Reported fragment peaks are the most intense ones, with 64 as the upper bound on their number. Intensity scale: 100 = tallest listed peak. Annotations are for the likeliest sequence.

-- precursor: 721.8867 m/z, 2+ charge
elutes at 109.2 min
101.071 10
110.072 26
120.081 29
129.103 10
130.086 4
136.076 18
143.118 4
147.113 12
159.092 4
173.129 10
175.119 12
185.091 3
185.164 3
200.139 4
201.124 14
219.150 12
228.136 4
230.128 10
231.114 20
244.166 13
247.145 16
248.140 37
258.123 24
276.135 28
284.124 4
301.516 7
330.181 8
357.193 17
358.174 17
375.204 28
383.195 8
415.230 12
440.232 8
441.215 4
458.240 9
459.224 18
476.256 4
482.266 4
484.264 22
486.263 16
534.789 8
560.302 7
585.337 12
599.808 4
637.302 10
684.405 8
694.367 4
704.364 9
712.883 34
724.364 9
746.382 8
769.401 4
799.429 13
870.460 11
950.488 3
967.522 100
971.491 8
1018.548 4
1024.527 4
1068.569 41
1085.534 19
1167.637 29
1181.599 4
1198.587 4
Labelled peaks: 147.113 y1 +K, 244.166 y2 +P, 415.230 y4 +GN, 486.263 y5 +A, 585.337 y6 +V, 684.405 y7 +V, 799.429 y8 +D, 967.522 y10 +PA, 484.264 y10^2+, 1068.569 y11 +T, 534.789 y11^2+, 1167.637 y12 +V, 276.135 b2 +QF, 375.204 b3 +V, 476.256 b4 +T, 129.103 y1-H2O, 130.086 y1-NH3, 950.488 y10-NH3, 258.123 b2-H2O, 357.193 b3-H2O, 358.174 b3-NH3, 458.240 b4-H2O, 459.224 b4-NH3, 1181.599 b12-H2O, 101.071 a1, 248.140 a2, 712.883 precursor-H2O^2+, 173.129 int VT-CO, 201.124 int VT, 219.150 int FV-CO, 228.136 int VAG, 247.145 int FV, 284.124 int PAD, 383.195 int PADV, 120.081 imm F
Top hit: QFVTPADVVAGNPK (confident)
Modifications: none | Theoretical neutral mass: 1441.7565 Da | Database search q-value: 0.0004 | Taxon: Gallus gallus | Observed mass: 1441.759 Da | Residues whose order the peaks leave open: Q1-F2, P5-A6, G11-N12

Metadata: Sample details: organism: Gallus gallus; fraction: high-pH fraction 7. Digestion: trypsin. Fragment spectra were generated by HCD and measured on Q Exactive.